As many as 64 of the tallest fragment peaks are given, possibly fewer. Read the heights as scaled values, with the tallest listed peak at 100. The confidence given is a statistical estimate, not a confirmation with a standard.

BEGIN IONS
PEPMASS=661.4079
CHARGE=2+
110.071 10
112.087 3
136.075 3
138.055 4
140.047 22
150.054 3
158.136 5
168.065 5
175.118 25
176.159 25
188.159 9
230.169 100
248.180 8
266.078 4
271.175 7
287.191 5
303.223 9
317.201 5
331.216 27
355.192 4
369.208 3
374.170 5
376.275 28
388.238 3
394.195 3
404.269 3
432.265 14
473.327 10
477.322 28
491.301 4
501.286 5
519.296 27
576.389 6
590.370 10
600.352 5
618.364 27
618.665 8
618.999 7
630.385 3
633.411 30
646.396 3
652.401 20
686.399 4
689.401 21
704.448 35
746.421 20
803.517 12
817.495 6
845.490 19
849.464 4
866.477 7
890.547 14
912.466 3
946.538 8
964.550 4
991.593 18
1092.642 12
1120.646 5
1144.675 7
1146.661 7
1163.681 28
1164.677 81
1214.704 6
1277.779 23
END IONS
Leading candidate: [TMT6plex]-TTSVAGVTK[TMT6plex] (secure)
Modified residues: a TMT 6/10/11-plex tag on the N-terminus and a TMT 6/10/11-plex tag on K9
Elemental formula: C52[13C]8H106N12[15N]2O18
Calculated monoisotopic mass: 1320.8019 Da
Error: -0.5 ppm
Intensity explained: 57%
Cleavages seen: 8 of 8
Precursor neutral mass: 1320.801 Da
Peak assignments:
* 230.169 = cleaved tag
* 303.223 = a1
* 331.216 = b1
* 376.275 = y1
* 404.269 = a2
* 432.265 = b2
* 477.322 = y2
* 491.301 = a3
* 501.286 = b3-H2O
* 519.296 = b3
* 576.389 = y3
* 590.370 = a4
* 600.352 = b4-H2O
* 618.364 = b4
* 633.411 = y4
* 652.401 = precursor-H2O++
* 689.401 = b5
* 704.448 = y5
* 746.421 = b6
* 803.517 = y6
* 817.495 = a7
* 845.490 = b7
* 890.547 = y7
* 946.538 = b8
* 991.593 = y8

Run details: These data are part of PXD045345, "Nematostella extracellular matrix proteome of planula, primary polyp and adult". The biological source of the sample is Nematostella vectensis. Sample details: material: decellularized mesoglea (extracellular matrix). Digestion enzyme: trypsin. Acquisition was done on Q Exactive.